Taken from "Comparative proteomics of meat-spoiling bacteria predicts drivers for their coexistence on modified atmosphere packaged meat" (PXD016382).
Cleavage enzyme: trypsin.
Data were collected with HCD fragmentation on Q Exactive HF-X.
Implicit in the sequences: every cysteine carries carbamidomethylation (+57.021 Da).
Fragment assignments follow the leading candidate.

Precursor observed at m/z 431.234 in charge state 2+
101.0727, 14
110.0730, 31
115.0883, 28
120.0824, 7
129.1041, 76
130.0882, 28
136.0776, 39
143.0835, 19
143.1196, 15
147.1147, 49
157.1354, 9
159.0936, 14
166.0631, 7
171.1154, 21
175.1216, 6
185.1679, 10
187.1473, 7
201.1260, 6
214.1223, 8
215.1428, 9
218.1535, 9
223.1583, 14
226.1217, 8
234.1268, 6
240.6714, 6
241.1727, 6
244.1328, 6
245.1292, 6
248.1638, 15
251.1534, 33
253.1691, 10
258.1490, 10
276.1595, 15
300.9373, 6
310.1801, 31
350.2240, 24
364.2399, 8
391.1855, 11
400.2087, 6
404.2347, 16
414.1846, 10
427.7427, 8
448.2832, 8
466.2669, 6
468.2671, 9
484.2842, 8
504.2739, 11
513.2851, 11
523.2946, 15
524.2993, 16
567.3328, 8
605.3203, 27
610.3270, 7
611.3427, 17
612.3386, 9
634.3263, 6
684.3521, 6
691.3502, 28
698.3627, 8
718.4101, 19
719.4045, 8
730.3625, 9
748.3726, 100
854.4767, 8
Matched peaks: 129.1041 = y1-18 | 130.0882 = y1-17 | 143.1196 = a2 | 147.1147 = y1 | 159.0936 = imm W | 171.1154 = b2 | 201.1260 = y2-17 | 218.1535 = y2 | 404.2347 = y3 | 634.3263 = y5 | 691.3502 = y6 | 730.3625 = y7-18 | 748.3726 = y7
Peptide matches:
1. LGGTEWAK [0.99]
Mods: none
Monoisotopic mass: 860.4392 Da
Intensity explained: 37%
Bond coverage: 6 of 7
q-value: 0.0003
Species: Carnobacterium maltaromaticum
Neutral mass: 860.453 Da
Probable second peptide in the scan: AALTIDEK/2 at m/z 430.75, with 143.0835 = b2 | 276.1595 = y2 | 391.1855 = y3 | 504.2739 = y4 | 605.3203 = y5 | 718.4101 = y6